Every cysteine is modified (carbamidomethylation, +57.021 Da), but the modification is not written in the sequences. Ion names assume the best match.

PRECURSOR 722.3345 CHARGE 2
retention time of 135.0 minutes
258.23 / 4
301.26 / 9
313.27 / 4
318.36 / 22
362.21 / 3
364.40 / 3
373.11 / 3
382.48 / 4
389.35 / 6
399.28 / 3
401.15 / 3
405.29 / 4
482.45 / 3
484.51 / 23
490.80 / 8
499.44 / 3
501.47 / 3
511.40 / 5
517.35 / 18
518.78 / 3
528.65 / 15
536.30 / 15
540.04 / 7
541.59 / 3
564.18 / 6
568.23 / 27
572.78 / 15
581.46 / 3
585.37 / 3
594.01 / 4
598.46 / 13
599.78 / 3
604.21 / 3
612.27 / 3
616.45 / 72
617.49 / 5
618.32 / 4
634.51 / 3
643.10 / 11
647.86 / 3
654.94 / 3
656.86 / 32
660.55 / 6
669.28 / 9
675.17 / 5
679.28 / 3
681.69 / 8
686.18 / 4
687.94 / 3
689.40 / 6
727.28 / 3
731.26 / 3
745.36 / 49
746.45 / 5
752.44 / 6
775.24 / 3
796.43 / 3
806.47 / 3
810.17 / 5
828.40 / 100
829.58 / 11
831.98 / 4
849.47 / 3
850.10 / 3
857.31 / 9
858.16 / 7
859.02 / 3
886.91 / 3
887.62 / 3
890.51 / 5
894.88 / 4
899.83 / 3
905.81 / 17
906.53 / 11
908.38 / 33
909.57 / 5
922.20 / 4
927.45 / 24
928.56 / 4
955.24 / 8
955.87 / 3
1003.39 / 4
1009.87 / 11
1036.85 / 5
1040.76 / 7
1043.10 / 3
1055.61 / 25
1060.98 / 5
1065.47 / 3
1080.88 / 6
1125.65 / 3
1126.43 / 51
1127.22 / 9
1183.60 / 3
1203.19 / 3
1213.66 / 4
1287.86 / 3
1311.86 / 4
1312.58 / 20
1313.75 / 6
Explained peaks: 318.36 (y(2) +WL), 389.35 (y(3) +A), 536.30 (y(4) +F), 828.40 (y(6) +EY), 927.45 (y(7) +V), 517.35 (b(5)), 616.45 (b(6) +V), 745.36 (b(7) +E), 908.38 (b(8) +Y), 1055.61 (b(9) +F), 1126.43 (b(10) +A), 1312.58 (b(11) +W), 727.28 (b(7)-H2O), 617.49 (b(6) isotope), 746.45 (b(7) isotope), 829.58 (y(6) isotope), 928.56 (y(7) isotope), 1313.75 (b(11) isotope)
Ranked matches:
1) DGCALVEYFAWL, 99%
PTMs: only the fixed ones
Molecular formula: C68H94N14O19S
Monoisotopic mass: 1442.6540 Da
Explained intensity: 49%
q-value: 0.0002
From protein: Uncharacterized peptidase C22G7.01c (SPAC22G7.01c, Q09795)
Order taken from the database: D1-L5

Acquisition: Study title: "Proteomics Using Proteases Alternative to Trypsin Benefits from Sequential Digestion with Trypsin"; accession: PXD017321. Sample origin: Schizosaccharomyces pombe OY26. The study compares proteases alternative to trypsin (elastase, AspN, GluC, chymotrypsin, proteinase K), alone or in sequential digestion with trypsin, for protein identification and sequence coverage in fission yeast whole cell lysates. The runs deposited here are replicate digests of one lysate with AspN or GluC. Sample details: strain: oy26; material: whole cell lysate; extract: in-gel digest with AspN. Proteolysis: Asp-N. Spectra were recorded on LTQ Orbitrap Elite using CID fragmentation. Low-resolution MS/MS; allow 0.5 m/z on fragment masses.